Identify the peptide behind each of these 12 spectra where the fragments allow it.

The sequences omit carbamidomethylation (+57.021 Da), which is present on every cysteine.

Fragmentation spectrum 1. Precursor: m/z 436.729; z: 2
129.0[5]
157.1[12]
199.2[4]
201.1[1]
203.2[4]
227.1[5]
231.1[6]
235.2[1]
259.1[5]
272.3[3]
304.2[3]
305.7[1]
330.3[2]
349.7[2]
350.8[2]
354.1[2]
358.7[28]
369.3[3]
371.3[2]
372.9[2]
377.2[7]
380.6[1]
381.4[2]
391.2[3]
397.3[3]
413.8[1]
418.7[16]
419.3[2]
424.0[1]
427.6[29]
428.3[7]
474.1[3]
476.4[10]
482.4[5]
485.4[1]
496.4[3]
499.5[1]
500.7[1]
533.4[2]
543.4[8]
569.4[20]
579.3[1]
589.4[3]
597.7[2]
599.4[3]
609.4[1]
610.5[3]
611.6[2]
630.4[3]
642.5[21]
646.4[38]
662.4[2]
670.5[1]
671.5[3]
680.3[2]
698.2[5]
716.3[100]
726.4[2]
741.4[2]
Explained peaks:
482.4,y4
569.4,y5 +S
716.3,y6 +F
358.7,y6²⁺
157.1,b2 +GV
304.2,b3 +F
391.2,b4 +S
427.6,p-H2O²⁺
Proposed peptides:
1. GVFSTSFK (90%)
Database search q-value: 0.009

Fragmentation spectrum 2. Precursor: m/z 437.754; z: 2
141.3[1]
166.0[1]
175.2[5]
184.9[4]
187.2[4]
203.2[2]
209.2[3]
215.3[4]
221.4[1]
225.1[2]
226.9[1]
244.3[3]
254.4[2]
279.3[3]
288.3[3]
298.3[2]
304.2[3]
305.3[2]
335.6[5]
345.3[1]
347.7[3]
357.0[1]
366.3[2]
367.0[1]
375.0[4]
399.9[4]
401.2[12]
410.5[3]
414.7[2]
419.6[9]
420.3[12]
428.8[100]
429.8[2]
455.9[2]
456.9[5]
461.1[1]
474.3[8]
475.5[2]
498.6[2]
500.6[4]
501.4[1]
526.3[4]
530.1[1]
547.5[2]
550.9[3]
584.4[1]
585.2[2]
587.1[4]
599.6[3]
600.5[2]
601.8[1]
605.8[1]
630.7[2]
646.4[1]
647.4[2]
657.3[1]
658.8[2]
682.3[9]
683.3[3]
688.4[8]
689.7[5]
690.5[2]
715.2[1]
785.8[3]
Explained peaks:
175.2,y1 +R
288.3,y2 +I
401.2,y3 +I
688.4,y6 +STV
187.2,b2 +AD
375.0,b4 +ST
474.3,b5 +V
587.1,b6 +I
682.3,b7-H2O
428.8,p-H2O²⁺
475.5,b5 13C
683.3,b7-H2O 13C
Proposed peptides:
1. ADSTVIIR (90%)
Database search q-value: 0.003; Source protein: DNA-binding protein-related-like (Os01g0754100, Q0JJ87)

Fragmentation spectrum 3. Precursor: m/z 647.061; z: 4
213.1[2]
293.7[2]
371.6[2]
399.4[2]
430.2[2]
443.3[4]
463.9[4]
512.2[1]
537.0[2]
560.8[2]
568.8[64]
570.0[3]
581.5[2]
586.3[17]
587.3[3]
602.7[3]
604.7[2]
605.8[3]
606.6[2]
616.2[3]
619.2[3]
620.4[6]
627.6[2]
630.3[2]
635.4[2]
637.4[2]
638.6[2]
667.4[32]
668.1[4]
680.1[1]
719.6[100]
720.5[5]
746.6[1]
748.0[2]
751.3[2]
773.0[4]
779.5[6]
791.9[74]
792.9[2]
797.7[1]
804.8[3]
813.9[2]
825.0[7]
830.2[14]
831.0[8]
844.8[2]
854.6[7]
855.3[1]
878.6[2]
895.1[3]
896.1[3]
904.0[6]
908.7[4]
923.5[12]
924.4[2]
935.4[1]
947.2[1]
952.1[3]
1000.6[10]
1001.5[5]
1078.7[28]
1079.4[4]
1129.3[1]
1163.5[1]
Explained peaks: no ion series assigned
Proposed peptides: no peptide assigned

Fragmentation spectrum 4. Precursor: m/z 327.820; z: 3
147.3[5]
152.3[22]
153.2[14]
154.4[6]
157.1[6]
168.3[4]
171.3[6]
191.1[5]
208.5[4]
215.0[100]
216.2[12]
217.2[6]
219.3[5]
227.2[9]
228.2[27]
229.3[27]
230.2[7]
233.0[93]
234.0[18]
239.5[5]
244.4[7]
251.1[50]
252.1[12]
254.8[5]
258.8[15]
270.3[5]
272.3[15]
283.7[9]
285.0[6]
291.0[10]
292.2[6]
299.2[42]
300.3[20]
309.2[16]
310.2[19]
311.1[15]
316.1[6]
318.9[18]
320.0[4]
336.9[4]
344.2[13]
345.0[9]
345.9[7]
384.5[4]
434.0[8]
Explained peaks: no ion series assigned
Proposed peptides: none found

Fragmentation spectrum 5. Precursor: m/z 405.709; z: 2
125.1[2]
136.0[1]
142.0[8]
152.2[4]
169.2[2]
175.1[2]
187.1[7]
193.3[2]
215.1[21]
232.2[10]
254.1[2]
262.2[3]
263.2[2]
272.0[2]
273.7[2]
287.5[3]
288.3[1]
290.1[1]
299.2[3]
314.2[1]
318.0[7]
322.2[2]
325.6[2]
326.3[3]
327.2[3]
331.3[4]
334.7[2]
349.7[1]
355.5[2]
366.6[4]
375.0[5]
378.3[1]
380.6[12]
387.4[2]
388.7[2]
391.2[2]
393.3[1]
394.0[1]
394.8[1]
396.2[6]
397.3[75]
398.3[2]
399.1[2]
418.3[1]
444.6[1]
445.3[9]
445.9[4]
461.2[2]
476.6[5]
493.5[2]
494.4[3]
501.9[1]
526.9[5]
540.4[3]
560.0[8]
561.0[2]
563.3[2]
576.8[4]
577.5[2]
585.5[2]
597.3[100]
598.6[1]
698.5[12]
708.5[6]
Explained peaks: no ion series assigned
Proposed peptides: unidentified

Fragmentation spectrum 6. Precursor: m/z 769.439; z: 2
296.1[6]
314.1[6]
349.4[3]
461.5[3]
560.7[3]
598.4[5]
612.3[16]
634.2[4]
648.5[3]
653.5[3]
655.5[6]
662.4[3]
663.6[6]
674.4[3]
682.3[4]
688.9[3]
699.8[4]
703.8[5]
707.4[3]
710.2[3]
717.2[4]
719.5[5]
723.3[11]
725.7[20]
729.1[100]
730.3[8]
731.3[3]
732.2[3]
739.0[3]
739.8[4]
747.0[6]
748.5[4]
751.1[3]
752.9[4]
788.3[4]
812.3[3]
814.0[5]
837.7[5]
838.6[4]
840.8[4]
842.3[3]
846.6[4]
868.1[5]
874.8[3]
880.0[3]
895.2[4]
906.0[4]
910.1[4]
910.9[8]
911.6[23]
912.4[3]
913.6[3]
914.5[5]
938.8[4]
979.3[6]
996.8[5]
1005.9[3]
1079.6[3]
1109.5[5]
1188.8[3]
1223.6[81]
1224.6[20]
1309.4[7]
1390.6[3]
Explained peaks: no ion series assigned
Proposed peptides: unknown

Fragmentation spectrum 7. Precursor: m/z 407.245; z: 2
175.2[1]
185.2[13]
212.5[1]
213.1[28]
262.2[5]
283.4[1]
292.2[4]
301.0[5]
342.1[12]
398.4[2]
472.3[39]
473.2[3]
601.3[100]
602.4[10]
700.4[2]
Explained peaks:
262.2,y2 +SR
472.3,y4 +PL
601.3,y5 +E
301.0,y5²⁺
700.4,y6 +V
213.1,b2 +LV
342.1,b3 +E
292.2,y5-H2O²⁺
185.2,a2
398.4,p-H2O²⁺
473.2,y4 13C
602.4,y5 13C
Proposed peptides:
1. LVEPLSR (90%)
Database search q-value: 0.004; Source protein: Heterogeneous nuclear ribonucleoprotein A2/B1-like (Os01g0614500, Q0JL97)

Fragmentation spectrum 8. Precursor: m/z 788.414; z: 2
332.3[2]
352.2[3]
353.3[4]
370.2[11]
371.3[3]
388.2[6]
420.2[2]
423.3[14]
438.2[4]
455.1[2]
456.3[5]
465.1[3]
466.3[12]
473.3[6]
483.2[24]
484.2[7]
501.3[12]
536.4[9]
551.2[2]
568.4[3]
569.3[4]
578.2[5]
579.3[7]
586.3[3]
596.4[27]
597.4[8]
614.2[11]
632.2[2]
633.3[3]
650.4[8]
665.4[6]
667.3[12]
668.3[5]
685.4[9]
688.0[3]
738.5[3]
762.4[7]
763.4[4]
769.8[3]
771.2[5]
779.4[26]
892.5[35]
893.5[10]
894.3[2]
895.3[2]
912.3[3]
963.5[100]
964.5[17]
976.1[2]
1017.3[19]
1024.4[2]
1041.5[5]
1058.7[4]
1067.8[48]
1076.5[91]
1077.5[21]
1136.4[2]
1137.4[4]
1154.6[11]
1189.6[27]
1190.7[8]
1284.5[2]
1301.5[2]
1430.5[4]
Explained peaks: no ion series assigned
Proposed peptides: unknown

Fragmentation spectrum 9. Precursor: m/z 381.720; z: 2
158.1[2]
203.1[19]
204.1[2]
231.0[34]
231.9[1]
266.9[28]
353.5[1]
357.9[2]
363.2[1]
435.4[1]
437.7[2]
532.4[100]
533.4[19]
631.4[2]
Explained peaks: no ion series assigned
Proposed peptides: unassigned

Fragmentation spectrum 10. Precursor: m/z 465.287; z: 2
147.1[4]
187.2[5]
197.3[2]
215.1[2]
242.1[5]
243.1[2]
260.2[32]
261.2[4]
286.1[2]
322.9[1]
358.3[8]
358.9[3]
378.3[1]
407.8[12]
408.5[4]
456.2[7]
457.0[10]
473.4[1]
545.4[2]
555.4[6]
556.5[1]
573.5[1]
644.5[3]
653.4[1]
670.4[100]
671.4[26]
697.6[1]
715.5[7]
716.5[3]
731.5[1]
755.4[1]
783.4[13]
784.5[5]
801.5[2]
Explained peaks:
147.1,y1 +K
260.2,y2 +L
670.4,b6
783.4,b7 +L
555.4,y5-H2O
457.0,p-NH3²⁺
556.5,y5-H2O 13C
671.4,b6 13C
Proposed peptides:
1. KIDVDVLK (95%)
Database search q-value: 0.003

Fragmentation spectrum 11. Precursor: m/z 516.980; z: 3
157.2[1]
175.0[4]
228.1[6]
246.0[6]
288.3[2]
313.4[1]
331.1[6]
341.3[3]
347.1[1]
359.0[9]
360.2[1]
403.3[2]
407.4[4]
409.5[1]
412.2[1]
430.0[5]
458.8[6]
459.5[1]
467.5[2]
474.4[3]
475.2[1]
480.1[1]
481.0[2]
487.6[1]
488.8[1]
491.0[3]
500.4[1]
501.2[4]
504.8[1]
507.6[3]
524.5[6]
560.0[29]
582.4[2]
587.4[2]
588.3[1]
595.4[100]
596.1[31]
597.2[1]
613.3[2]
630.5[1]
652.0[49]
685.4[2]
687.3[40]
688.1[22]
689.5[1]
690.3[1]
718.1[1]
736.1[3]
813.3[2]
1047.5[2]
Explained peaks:
1047.5,y9
524.5,y9²⁺
560.0,y10²⁺ +A
595.4,y11²⁺ +A
652.0,y12²⁺ +I
687.3,y13²⁺ +A
458.8,y13³⁺
175.0,b2 +SS
246.0,b3 +A
359.0,b4 +I
430.0,b5 +A
501.2,b6 +A
331.1,a4
360.2,b4 13C
Proposed peptides:
1. SSAIAAPVEHIVLIK with an M+1 precursor (90%)

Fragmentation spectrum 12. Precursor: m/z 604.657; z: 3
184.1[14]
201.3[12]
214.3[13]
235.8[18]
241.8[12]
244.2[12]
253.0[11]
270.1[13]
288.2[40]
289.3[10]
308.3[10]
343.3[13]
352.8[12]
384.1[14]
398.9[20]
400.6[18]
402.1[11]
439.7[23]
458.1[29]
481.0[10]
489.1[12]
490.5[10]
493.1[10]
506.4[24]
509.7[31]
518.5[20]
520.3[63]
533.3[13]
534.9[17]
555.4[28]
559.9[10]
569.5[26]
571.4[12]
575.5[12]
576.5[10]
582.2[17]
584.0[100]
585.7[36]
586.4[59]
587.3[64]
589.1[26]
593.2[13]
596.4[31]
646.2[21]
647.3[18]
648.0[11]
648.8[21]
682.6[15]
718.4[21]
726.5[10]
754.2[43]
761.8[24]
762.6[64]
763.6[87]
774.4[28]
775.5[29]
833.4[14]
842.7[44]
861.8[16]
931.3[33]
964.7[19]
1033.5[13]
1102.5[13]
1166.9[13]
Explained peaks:
288.2,y2 +LR
589.1,y5 +ADD
646.2,y6 +G
774.4,y8 +GA
481.0,y9²⁺ +W
509.7,y10²⁺ +G
842.7,y16²⁺
520.3,b9²⁺
584.0,b11²⁺ +GA
648.0,b13²⁺ +GA
762.6,b15²⁺ +DD
270.1,y2-H2O
Proposed peptides:
1. KLFVHGLGWGAGADDLR (90%)
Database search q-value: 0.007; Source protein: Os04g0636900 protein (Os04g0636900, Q0J9Q1)

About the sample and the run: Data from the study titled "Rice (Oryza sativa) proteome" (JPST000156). The sample analysed here came from Oryza sativa. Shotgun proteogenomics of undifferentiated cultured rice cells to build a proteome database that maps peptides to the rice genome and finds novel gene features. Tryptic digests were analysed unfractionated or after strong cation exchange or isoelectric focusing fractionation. The sample was digested using trypsin. The measurements were made on LTQ Orbitrap. Fragment m/z values are accurate only to about 0.5.